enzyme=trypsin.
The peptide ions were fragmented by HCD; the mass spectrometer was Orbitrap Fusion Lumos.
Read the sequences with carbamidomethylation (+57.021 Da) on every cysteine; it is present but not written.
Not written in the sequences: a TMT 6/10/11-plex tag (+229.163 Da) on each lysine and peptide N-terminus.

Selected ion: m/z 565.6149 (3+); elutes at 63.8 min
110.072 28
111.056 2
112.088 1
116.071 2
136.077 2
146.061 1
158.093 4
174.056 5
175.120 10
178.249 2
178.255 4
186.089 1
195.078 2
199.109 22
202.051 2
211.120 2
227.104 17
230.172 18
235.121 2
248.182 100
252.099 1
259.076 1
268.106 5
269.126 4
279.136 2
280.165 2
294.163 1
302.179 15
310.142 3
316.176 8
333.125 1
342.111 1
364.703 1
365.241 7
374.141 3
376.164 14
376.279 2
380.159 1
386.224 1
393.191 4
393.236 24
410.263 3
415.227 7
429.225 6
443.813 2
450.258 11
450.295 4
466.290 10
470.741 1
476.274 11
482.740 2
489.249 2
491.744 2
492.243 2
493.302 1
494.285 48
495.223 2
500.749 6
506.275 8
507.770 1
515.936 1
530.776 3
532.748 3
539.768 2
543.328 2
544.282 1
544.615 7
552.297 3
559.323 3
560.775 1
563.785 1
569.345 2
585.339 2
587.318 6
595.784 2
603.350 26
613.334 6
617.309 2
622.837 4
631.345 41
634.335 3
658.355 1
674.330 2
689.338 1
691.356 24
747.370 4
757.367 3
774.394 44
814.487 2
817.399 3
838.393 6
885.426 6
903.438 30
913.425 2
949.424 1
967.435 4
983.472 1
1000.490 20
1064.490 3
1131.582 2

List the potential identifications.
YTHPEM(ox)GQLW(diox)R
Confidence in the match: 90%
Not ruled out: none found

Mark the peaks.
110.072 immonium H | 112.088 immonium R-NH3 | 136.077 immonium Y | 158.093 y1-NH3 | 175.120 y1 | 186.089 internal-GQ | 199.109 internal-PE-CO | 227.104 internal-PE | 230.172 cleaved tag | 235.121 internal-HP | 316.176 b3++ | 333.125 internal-M(ox)GQ | 364.703 b4++ | 365.241 a1 | 374.141 internal-PEM(ox) | 376.164 y2-NH3 | 393.191 y2 | 393.236 b1 | 429.225 b5++ | 466.290 a2 | 476.274 b2-H2O | 489.249 y3-NH3 | 494.285 b2 | 500.749 y8-CH4SO++ | 506.275 y3 | 532.748 y8++ | 544.282 p-CH4SO+++ | 603.350 a3 | 613.334 b3-H2O | 617.309 y4-NH3 | 631.345 b3 | 634.335 y4 | 674.330 y5-NH3 | 691.356 y5 | 774.394 y6-CH4SO | 838.393 y6 | 903.438 y7-CH4SO | 949.424 y7-H2O | 967.435 y7 | 1000.490 y8-CH4SO | 1064.490 y8

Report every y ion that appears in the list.
y1, y2, y3, y4, y5, y6, y7 and y8.

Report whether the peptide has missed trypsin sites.
No, none.

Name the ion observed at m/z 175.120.
The peak at m/z 175.120 is the ion y1, which here means the last residue (R), charge 1+.

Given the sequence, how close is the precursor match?
Calc. m/z 565.6101, error +8.5 ppm.